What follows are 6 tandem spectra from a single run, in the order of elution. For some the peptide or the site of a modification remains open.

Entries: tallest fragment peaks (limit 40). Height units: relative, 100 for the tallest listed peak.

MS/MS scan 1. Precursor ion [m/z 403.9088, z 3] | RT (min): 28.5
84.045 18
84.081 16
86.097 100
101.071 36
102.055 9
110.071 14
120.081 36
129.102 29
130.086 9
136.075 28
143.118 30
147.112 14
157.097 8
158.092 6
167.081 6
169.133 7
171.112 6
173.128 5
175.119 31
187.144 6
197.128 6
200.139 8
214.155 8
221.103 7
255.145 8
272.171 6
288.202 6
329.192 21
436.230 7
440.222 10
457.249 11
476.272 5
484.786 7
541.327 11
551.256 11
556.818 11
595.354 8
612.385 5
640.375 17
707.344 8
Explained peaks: y1 +R 175.119; y2 +P 272.171; y3 +G 329.192; y4 +Q 457.249; y8^2 484.786; y9^2 +I 541.327; b5 640.375; y1-NH3 158.092; y2-NH3 255.145; y4-NH3 440.222; y8-NH3^2 476.272; a1 101.071; a2 214.155; a5 612.385; immonium E-H2O 84.045; immonium L/I 86.097; immonium E 102.055
Call: (cam)-AIRLELQGPR
Estimated confidence: 85%
Not ruled out: none found
Modified residues: carbamidomethylation on the N-terminus; Calculated mass: 1208.6990 Da; Mass error: +4.6 ppm; Intensity explained: 52%; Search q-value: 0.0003; Order taken from the database: R3-E5

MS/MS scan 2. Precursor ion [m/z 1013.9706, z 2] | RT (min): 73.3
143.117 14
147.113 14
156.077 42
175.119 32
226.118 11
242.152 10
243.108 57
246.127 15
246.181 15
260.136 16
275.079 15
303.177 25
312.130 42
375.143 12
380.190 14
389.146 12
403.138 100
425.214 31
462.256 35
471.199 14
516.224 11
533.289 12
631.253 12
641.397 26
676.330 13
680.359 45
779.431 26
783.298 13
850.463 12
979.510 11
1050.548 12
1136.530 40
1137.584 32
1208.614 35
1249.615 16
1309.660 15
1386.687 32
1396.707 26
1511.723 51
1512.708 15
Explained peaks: y1 +K 147.113; y2 +V 246.181; y4 +SE 462.256; y5 +A 533.289; y6 +F 680.359; y7 +V 779.431; y8 +A 850.463; y9 +E 979.510; y10 +A 1050.548; y11 +S 1137.584; y12 +A 1208.614; y13 +T 1309.660; y14 +S 1396.707; y15 +D 1511.723; b2 +(cam)-AN 243.108; b3 +C(cam) 403.138; b4 +I 516.224; b5 +D 631.253; a3 375.143; internal NC(cam) 275.079; internal C(cam)ID 389.146
Call: (cam)-ANC(cam)IDSTASAEAVFASEVK
Estimated confidence: 70%
Not ruled out: none found

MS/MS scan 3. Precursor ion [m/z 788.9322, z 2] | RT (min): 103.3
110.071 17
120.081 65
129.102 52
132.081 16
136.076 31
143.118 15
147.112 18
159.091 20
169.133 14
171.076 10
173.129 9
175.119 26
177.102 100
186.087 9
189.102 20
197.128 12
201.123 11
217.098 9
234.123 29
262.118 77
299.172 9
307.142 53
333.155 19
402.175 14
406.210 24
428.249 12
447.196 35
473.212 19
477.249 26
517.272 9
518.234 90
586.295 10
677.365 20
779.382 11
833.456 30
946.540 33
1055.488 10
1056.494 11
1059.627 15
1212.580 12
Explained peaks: y1 +K 147.112; y2 +C(cam) 307.142; y3 +V 406.210; y4 +A 477.249; y6 +SL 677.365; y8 +GV 833.456; y9 +L 946.540; y10 +I 1059.627; b2 +(cam)-FG 262.118; b3 +A 333.155; b4 +N 447.196; b5 +A 518.234; y1-H2O 129.102; a1 177.102; a2 234.123; internal SL-CO 173.129; internal AN 186.087; internal SL 201.123; internal NAI 299.172; immonium F 120.081
Call: (cam)-FGANAILGVSLAVC(cam)K
Estimated confidence: 75%
Not ruled out: none found

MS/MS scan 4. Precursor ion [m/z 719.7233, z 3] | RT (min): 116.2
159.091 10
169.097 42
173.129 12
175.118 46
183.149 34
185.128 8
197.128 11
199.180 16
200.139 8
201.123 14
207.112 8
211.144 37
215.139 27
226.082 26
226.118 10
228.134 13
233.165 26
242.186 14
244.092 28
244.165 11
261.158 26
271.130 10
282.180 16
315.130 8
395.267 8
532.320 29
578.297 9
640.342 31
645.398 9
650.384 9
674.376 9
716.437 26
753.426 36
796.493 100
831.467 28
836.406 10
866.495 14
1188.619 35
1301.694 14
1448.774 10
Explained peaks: y1 +R 175.118; y4 +ATK(cam) 532.320; y5 +I 645.398; y6 +A 716.437; y7 +D 831.467; y10 +DEI 1188.619; y11 +I 1301.694; y12 +F 1448.774; b2 +EN 244.092; b3 +A 315.130; b2-H2O 226.082; b6-H2O 578.297; internal PAI 282.180; internal PAII 395.267
Call: ENAPAIIFIDEIDAIATK(cam)R
Estimated confidence: 70%
Not ruled out: none found

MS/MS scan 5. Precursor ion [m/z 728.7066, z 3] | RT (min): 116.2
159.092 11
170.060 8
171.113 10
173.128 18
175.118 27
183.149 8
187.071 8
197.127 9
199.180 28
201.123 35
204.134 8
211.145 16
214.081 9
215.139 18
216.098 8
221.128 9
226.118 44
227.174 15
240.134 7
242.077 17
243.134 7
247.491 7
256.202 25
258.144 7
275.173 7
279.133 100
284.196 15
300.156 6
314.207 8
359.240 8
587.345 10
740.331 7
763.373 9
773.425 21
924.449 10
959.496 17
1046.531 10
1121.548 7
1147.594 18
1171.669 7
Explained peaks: y1 +R 175.118; y3 +LA 359.240; y5 +EV 587.345; y6 +W 773.425; y8 +GE 959.496; y9 +S 1046.531; y10 +T 1147.594; b6 740.331; b8 +IA 924.449; b10-NH3 1121.548; internal VLA 284.196; immonium W 159.092
Call: C(pyrocam)PIKEEIALTSGEWEVLAR
Estimated confidence: 65%
Not ruled out: none found

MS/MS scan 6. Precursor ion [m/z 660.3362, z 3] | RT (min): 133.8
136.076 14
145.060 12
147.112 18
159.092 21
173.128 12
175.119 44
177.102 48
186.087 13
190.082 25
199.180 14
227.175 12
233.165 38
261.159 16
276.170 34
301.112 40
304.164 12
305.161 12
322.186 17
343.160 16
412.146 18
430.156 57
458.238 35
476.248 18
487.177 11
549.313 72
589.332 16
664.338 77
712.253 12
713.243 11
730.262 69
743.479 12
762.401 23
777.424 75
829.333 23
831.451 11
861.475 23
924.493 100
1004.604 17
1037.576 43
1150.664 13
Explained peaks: y1 +R 175.119; y2 +F 322.186; y4 +NI 549.313; y5 +D 664.338; y6 +I 777.424; y7 +F 924.493; y8 +L 1037.576; y9 +L 1150.664; b2 +(cam)-DQ 301.112; b3 +E 430.156; b4 +G 487.177; b6 +QD 730.262; b7 +V 829.333; y2-NH3 305.161; b3-H2O 412.146; b6-H2O 712.253; a1 145.060; internal GQ 186.087; internal LL-CO 199.180; internal LL 227.175; internal LF-CO 233.165; internal LF 261.159; internal QDV 343.160
Call: (cam)-DQEGQDVLLFIDNIFR
Estimated confidence: 70%
Not ruled out: none found

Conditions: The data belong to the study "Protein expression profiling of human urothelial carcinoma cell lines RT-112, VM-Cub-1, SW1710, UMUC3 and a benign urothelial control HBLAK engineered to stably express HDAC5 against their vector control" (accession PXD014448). The sample comes from Homo sapiens. Sample details: strain: UM-UC-3; material: cultured cells; genotype: empty vector control; health: urothelial carcinoma; medium: DMEM GlutaMAX with 10% fetal calf serum. Proteins were subjected to digestion with trypsin. The mass spectrometer used was Q Exactive, with HCD as the fragmentation method.